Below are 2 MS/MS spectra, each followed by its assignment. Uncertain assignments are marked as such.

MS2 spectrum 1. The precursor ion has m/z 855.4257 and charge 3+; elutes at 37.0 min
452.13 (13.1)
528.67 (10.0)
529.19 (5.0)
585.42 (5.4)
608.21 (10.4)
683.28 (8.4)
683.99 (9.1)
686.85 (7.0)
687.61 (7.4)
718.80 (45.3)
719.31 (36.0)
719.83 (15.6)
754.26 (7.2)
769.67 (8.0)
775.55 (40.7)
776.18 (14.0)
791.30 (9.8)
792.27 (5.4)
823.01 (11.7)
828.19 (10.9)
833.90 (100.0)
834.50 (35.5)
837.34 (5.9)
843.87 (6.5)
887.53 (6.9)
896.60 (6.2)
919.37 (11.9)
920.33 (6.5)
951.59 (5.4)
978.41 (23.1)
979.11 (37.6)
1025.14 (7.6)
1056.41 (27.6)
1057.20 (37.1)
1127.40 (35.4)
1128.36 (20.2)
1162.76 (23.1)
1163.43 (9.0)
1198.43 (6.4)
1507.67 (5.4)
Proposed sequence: RSTATQM[Oxidation]APPGGPPAAPPGGRGHSHR
How sure: 0.50
Other contenders: RSTATQMAPP[Oxidation]GGPPAAPPGGRGHSHR 0.05
Assignments (best match):
452.13 (13.1) [?]
528.67 (10.0) [?]
529.19 (5.0) [?]
585.42 (5.4) [?]
608.21 (10.4) [?]
683.28 (8.4) [b14++ or y21+++]
683.99 (9.1) [?]
686.85 (7.0) [?]
687.61 (7.4) [?]
718.80 (45.3) [b15++]
719.31 (36.0) [?]
719.83 (15.6) [?]
754.26 (7.2) [?]
769.67 (8.0) [?]
775.55 (40.7) [?]
776.18 (14.0) [?]
791.30 (9.8) [?]
792.27 (5.4) [?]
823.01 (11.7) [?]
828.19 (10.9) [?]
833.90 (100.0) [?]
834.50 (35.5) [?]
837.34 (5.9) [?]
843.87 (6.5) [?]
887.53 (6.9) [?]
896.60 (6.2) [?]
919.37 (11.9) [?]
920.33 (6.5) [?]
951.59 (5.4) [?]
978.41 (23.1) [?]
979.11 (37.6) [?]
1025.14 (7.6) [?]
1056.41 (27.6) [?]
1057.20 (37.1) [y10 or b10]
1127.40 (35.4) [b24++]
1128.36 (20.2) [?]
1162.76 (23.1) [?]
1163.43 (9.0) [?]
1198.43 (6.4) [?]
1507.67 (5.4) [?]

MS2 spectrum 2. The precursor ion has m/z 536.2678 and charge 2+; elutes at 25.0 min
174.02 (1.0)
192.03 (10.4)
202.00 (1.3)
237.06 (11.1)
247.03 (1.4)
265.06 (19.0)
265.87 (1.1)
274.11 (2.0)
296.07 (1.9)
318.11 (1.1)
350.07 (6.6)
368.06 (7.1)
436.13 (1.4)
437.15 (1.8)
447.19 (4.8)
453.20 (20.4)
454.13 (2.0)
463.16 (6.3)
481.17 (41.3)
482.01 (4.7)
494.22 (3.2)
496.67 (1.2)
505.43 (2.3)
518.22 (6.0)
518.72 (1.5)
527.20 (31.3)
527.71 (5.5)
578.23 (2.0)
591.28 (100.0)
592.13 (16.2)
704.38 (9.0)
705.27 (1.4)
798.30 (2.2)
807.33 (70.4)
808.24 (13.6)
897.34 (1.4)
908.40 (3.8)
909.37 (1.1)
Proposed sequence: YTCLPGYVR
How sure: 0.99
Other contenders: n/a
Assignments:
174.02 (1.0) [?]
192.03 (10.4) [?]
202.00 (1.3) [?]
237.06 (11.1) [a2]
247.03 (1.4) [b2-H2O]
265.06 (19.0) [b2]
265.87 (1.1) [?]
274.11 (2.0) [y2]
296.07 (1.9) [?]
318.11 (1.1) [?]
350.07 (6.6) [b3-H2O]
368.06 (7.1) [b3]
436.13 (1.4) [?]
437.15 (1.8) [y3]
447.19 (4.8) [?]
453.20 (20.4) [a4]
454.13 (2.0) [?]
463.16 (6.3) [b4-H2O]
481.17 (41.3) [b4]
482.01 (4.7) [b4 isotope]
494.22 (3.2) [y4]
496.67 (1.2) [?]
505.43 (2.3) [?]
518.22 (6.0) [?]
518.72 (1.5) [?]
527.20 (31.3) [precursor-H2O++]
527.71 (5.5) [?]
578.23 (2.0) [b5]
591.28 (100.0) [y5]
592.13 (16.2) [y5 isotope]
704.38 (9.0) [y6]
705.27 (1.4) [y6 isotope]
798.30 (2.2) [b7]
807.33 (70.4) [y7]
808.24 (13.6) [y7 isotope]
897.34 (1.4) [b8]
908.40 (3.8) [y8]
909.37 (1.1) [y8 isotope]

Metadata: Species: Homo sapiens. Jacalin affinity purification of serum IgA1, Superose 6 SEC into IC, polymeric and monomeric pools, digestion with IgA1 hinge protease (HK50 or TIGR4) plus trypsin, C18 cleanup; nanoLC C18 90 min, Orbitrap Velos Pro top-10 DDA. The sample was digested using trypsin. Tandem mass spectra were obtained on LTQ Orbitrap Velos. Fragment masses are of low resolution, good to about 0.5 m/z.